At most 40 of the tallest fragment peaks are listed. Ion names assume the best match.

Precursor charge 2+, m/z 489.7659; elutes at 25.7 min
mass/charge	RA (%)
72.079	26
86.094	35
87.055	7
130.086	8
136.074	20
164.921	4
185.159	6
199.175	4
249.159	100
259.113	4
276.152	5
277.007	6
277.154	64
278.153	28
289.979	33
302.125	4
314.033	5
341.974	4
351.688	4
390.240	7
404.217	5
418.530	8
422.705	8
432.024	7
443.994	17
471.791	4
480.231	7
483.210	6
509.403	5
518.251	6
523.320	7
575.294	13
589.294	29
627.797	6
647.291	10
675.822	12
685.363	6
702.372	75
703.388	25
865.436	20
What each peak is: 276.152 is y2, 404.217 is y3, 518.251 is y4, 589.294 is y5, 702.372 is y6, 351.688 is y6²⁺, 865.436 is y7, 277.154 is b2, 390.240 is b3, 703.388 is b6, 130.086 is y1-NH3, 685.363 is b6-H2O, 249.159 is a2, 86.094 is L/I immonium, 87.055 is N immonium, 136.074 is Y immonium
Candidate sequences:
* LYLANQEK | 99%
Modifications: none; Molecular formula: C44H71N11O14; Calculated mass: 977.5182 Da; Explained intensity: 64%; Source protein: Clathrin light chain (L484_012108, W9RNL7); Position in protein: 183-190; Stretches of unproven order: E7-K8

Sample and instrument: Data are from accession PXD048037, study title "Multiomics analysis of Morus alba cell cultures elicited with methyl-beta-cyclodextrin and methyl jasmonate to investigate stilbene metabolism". Sample organism: Morus alba. Sample conditions: material: suspension culture cells; extract: total protein, phenol extraction, tryptic digest. Enzymatic digestion was performed using trypsin. Spectra from 6550 iFunnel Q-TOF LC/MS, fragmentation method CID.